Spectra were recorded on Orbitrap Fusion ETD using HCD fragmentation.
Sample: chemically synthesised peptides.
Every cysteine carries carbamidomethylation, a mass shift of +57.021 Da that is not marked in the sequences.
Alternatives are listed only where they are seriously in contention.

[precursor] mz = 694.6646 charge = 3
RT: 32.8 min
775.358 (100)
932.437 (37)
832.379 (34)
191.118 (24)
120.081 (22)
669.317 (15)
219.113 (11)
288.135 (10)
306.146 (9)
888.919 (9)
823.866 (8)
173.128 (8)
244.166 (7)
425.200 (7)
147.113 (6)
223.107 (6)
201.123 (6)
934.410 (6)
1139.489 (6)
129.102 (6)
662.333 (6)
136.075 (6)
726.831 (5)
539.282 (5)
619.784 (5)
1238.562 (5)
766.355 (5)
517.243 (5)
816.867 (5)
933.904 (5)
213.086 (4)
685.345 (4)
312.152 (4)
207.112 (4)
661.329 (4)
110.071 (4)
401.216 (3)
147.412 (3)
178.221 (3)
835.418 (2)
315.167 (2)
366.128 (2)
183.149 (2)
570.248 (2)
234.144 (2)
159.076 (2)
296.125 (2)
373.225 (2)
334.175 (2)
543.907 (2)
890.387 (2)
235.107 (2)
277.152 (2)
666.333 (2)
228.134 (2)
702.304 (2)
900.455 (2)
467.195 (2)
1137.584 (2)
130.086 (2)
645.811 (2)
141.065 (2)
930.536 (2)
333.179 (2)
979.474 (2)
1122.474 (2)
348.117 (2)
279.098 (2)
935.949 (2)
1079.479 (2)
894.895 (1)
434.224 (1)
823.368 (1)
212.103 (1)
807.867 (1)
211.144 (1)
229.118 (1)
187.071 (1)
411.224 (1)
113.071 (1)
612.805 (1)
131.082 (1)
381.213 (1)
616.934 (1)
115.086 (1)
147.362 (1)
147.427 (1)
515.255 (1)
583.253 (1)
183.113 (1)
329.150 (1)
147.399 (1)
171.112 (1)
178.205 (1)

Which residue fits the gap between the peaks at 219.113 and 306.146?
That is a gap of 87.033, so it matches serine (S) (residue mass 87.032).

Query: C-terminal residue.
Lysine (K)

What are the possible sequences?
AFSLNPDVVCQRTCTGEK
Conf.: secure

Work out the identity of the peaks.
[(775.358, "y13²⁺"), (932.437, "y16²⁺"), (832.379, "y14²⁺"), (191.118, "a2"), (120.081, "imm(F)"), (669.317, "y11²⁺"), (219.113, "b2"), (288.135, "b3-H2O"), (306.146, "b3"), (888.919, "y15²⁺"), (823.866, "y14-NH3²⁺"), (173.128, "int SL-CO"), (147.113, "y1"), (201.123, "int SL"), (1139.489, "y9"), (129.102, "y1-H2O"), (726.831, "y12²⁺"), (619.784, "y10²⁺"), (1238.562, "y10"), (766.355, "y13-H2O²⁺"), (213.086, "int PD"), (685.345, "b12-H2O²⁺"), (312.152, "int PDV"), (207.112, "int FS-CO"), (401.216, "b4-H2O"), (315.167, "y3-H2O"), (570.248, "y9²⁺"), (159.076, "int TG"), (235.107, "int FS"), (228.134, "int LN"), (130.086, "y1-NH3"), (141.065, "int TG-H2O"), (333.179, "y3"), (979.474, "y8"), (1122.474, "y9-NH3"), (434.224, "y4"), (823.368, "y14-H2O²⁺"), (212.103, "int NP"), (187.071, "int GE"), (411.224, "int PDVV"), (131.082, "int TG-CO"), (515.255, "b5-H2O"), (183.113, "int SL-H2O")]

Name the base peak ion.
The identity of the m/z 775.358 peak is y13²⁺: the last 13 residues (PDVVCQRTCTGEK), charge 2+.

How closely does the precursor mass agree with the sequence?
The theoretical m/z is 694.6629, which gives an error of +2.4 ppm.